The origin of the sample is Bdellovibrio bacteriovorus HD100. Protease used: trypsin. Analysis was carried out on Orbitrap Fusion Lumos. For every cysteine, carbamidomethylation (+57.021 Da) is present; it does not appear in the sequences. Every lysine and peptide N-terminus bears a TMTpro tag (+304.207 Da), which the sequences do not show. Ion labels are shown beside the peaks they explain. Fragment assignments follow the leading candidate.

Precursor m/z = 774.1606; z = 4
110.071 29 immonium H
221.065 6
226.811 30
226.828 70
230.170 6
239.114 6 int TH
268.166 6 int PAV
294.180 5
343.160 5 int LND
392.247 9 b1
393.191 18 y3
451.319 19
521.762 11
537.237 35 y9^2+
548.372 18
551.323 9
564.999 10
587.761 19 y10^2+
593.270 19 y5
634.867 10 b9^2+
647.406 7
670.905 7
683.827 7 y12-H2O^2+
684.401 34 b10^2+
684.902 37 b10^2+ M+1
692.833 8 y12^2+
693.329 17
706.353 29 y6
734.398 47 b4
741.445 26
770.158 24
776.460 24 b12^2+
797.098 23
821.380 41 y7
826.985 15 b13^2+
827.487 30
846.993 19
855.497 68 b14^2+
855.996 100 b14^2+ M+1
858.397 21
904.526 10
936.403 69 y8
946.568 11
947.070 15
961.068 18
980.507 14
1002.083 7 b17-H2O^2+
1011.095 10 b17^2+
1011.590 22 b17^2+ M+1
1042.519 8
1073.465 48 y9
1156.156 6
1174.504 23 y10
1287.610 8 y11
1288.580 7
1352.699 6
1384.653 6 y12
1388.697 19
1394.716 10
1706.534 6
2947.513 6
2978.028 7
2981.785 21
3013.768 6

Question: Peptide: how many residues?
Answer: It has 26 residues.

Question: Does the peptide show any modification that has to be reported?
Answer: None to report.

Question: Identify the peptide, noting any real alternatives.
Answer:
* SLNDIPRPAVIATGPLTHDDLAESMR 99%

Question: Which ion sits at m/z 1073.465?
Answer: The ion at m/z 1073.465 is y9, corresponding to the last 9 residues (HDDLAESMR), charge 1+.